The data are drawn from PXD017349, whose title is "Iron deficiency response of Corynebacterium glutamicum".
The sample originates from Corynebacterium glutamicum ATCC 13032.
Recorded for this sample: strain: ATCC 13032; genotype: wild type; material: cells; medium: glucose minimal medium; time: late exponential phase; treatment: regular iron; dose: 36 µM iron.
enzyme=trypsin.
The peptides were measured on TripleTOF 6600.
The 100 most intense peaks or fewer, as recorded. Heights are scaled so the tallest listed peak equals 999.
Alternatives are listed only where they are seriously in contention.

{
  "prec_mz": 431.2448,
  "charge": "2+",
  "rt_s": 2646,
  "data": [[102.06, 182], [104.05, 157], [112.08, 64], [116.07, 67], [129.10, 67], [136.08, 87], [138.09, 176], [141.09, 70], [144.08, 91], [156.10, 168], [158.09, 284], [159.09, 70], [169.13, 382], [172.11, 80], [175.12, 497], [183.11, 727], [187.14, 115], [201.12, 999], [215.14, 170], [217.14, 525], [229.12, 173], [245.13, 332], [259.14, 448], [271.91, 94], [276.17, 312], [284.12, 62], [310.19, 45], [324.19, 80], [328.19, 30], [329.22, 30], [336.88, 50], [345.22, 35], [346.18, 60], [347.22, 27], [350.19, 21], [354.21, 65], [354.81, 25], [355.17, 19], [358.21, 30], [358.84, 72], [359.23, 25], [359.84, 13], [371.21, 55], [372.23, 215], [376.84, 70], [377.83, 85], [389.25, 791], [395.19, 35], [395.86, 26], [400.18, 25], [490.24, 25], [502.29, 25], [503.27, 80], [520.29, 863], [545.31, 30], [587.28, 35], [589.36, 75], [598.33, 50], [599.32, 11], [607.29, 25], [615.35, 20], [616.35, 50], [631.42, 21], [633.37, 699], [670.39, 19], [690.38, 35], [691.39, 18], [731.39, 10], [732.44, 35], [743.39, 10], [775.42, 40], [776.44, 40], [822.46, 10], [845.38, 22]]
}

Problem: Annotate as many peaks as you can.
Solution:
a1 102.06
Imm-M 104.05
y1-NH3 158.09
y1 175.12
int LT-CO 187.14
a2 201.12
int LT 215.14
int LM-CO 217.14
b2 229.12
int LM 245.13
y2-NH3 259.14
y2 276.17
b3-H2O 324.19
int MLT 346.18
y6-NH3^2 358.21
y3-NH3 372.23
y3 389.25
y4-H2O 502.29
y4-NH3 503.27
y4 520.29
y5-NH3 616.35
y5 633.37
y6 732.44

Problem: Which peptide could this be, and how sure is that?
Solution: EVLMLTR (confident)

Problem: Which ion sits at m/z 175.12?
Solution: Ion: y1. m/z: 175.12. Corresponds to the last residue (R), charge 1+.